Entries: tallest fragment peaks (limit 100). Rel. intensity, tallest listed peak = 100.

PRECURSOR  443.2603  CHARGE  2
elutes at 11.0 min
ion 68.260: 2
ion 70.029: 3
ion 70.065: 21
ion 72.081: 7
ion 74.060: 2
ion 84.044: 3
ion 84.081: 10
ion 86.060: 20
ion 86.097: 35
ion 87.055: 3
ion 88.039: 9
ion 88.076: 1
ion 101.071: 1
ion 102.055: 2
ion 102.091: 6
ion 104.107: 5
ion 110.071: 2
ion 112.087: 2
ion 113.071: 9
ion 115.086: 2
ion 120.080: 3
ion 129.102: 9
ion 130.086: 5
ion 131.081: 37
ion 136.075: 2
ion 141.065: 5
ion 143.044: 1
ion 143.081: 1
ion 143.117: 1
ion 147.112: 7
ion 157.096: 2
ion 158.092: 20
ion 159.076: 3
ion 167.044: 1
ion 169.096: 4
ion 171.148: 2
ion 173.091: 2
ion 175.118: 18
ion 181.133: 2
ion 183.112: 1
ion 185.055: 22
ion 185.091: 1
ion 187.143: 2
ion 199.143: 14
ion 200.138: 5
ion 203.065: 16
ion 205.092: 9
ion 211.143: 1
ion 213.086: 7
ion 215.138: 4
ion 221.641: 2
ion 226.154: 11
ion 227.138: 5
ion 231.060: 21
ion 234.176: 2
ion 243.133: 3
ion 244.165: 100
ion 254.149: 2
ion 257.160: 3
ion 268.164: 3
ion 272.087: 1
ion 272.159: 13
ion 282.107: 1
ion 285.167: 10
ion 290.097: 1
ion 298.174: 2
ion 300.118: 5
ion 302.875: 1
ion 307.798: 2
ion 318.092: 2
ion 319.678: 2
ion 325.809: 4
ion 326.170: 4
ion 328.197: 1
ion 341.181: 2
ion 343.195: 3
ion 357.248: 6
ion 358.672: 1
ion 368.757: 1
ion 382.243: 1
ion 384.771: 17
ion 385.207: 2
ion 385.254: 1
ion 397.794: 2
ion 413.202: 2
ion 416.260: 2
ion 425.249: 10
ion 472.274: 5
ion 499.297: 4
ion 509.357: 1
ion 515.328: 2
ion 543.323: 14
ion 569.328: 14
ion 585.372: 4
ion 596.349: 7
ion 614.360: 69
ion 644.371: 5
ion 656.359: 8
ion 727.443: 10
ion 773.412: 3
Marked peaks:
175.118,y1+
221.641,y4++
543.323,y5+
614.360,y6+
727.443,y7+
159.076,b1+
272.159,b2+
343.195,b3+
158.092,y1-NH3+
257.160,y2-NH3+
328.197,y3-NH3+
425.249,y4-NH3+
596.349,y6-H2O+
254.149,b2-H2O+
131.081,a1+
244.165,a2+
169.096,PA internal
173.091,AT internal
268.164,PAV internal
341.181,ATPA internal
70.065,imm. P
72.081,imm. V
74.060,imm. T
86.097,imm. L/I
112.087,imm. R-NH3
Peptide: (cam)-TLATPAVR
Reliability: high
Lower-ranked matches: n/a
Formula: C38H68N12O12
Calculated mass: 884.5080 Da
Mass error: -2.2 ppm
Share of listed intensity explained: 52%
Bond coverage: 5 of 7
From protein: Lipoamide acyltransferase component of branched-chain alpha-keto acid dehydrogenase complex, mitochondrial (Dbt, P53395)
Location: 171-178
Organism: Mus musculus
Neutral mass: 884.506 Da

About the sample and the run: The specimen is from Mus musculus. Sample details: genotype: wild type; treatment: anti-DBT antibody pull-down. Proteolytic enzyme: trypsin. Mass spectrometer: Q Exactive. Fragmentation method: HCD.